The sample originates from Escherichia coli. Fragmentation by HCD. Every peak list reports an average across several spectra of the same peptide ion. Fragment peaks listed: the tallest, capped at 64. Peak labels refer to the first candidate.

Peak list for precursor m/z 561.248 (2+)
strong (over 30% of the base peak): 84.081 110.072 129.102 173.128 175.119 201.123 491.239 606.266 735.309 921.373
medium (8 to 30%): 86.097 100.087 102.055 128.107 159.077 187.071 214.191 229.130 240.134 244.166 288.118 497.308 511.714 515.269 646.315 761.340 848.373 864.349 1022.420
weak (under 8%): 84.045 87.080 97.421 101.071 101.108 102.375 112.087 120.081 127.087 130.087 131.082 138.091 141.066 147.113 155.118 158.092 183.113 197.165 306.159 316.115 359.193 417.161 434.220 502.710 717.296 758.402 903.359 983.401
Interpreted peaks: imm(E-H2O) = 84.045, imm(Q) = 101.071, imm(E) = 102.055, imm(R-NH3) = 112.087, int TG-CO = 131.082, int TG-H2O = 141.066, y1-NH3 = 158.092, int TG = 159.077, a2 = 173.128, y1 = 175.119, b2-H2O = 183.113, int GE = 187.071, b2 = 201.123, b3-H2O = 240.134, int TGE = 288.118, y2 = 306.159, int GEE = 316.115, int TGEE = 417.161, y3 = 434.220, y4 = 491.239, y9-H2O^2+ = 502.710, y9^2+ = 511.714, y5 = 606.266, y6-H2O = 717.296, y6 = 735.309, y7 = 864.349, y8-H2O = 903.359, y8 = 921.373, y9 = 1022.420
Leading candidate: VTGEEN(deam)GQMR
Estimated confidence: confident, 99%
Mods: deamidation on N6
Chemical formula: C43H72N14O19S
Calculated monoisotopic mass: 1120.4819 Da
Bond coverage: 9 of 9
Protein match: HTH-type transcriptional regulator MalT (malT, P06993)
Position in protein: 288-297
Order not shown by the fragments: none